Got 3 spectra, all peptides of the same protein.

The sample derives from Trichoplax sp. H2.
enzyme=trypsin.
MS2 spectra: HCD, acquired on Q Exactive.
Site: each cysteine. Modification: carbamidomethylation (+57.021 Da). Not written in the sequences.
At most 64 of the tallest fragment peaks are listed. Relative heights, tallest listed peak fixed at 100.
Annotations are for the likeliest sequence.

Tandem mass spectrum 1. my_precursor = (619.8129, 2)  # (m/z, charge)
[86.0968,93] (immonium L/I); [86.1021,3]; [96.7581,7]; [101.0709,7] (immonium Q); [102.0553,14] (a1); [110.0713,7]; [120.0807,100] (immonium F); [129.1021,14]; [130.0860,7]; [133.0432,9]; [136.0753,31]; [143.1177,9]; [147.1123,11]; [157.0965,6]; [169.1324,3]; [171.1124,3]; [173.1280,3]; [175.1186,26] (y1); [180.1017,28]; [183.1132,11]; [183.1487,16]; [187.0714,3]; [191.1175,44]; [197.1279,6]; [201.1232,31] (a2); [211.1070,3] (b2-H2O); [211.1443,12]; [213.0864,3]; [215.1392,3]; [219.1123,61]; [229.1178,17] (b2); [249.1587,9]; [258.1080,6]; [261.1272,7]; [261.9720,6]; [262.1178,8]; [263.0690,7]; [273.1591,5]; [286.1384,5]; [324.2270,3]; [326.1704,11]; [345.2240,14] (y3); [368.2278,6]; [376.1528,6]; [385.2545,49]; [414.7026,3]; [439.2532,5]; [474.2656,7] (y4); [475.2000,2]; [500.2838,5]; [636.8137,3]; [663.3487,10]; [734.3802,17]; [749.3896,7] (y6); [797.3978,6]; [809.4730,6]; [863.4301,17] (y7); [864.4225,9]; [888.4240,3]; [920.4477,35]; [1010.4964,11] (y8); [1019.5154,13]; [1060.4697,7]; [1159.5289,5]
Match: EVFNQFEGLR (99%)

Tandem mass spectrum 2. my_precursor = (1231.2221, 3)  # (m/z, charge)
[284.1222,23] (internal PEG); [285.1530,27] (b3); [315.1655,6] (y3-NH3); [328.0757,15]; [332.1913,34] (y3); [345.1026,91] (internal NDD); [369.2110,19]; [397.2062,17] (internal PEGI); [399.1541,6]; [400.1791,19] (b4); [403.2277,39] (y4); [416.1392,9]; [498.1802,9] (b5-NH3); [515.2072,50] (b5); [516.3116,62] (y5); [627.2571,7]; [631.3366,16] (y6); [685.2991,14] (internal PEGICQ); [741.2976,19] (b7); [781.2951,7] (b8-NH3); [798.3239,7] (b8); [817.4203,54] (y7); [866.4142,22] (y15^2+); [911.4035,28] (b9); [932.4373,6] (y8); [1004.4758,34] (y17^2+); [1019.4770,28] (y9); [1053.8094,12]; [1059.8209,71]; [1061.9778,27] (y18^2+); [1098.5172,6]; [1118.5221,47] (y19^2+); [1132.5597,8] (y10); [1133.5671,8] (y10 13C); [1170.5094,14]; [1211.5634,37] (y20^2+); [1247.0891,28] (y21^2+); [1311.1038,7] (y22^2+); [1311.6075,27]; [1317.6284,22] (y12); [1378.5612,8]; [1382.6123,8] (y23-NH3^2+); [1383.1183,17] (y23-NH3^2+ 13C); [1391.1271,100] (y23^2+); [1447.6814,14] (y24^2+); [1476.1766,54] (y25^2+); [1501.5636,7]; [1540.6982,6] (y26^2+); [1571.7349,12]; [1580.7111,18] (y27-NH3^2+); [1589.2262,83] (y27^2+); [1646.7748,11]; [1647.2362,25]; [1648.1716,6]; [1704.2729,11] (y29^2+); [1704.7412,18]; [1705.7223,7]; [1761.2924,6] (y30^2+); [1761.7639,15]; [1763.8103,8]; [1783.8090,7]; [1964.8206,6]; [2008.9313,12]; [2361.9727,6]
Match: AVNDDPEGICQAWLDFEREEGQLSDWDIANAK (99%)

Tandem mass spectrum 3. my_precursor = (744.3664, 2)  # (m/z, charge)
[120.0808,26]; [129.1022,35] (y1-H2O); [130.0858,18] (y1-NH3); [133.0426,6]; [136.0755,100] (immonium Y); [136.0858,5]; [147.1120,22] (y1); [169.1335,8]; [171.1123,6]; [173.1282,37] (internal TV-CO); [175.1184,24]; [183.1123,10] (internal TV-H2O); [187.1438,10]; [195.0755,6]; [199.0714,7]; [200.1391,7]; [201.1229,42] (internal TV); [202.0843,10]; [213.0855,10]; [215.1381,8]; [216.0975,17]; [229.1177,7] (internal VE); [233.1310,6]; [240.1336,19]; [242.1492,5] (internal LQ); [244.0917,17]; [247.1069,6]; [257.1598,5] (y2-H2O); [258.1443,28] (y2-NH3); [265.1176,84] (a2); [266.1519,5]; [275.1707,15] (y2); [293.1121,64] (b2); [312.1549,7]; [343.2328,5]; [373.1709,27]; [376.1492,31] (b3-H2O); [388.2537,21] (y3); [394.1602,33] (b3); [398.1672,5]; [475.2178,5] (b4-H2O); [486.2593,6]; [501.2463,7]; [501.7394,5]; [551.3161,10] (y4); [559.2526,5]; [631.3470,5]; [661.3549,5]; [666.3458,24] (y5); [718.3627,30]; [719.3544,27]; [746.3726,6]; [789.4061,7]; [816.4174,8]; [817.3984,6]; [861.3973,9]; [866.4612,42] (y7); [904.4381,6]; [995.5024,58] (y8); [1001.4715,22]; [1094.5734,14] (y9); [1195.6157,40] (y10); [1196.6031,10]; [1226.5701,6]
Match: YETVESIDYLQK (99%)

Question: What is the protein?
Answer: RRM domain-containing protein (TRIADDRAFT_62320, B3SDG4, Trichoplax adhaerens).

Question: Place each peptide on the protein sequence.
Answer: YETVESIDYLQK (479-490), AVNDDPEGICQAWLDFEREEGQLSDWDIANAK (551-582), EVFNQFEGLR (791-800).

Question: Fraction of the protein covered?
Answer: The peptides include 54 of the 930 residues of the protein (6%).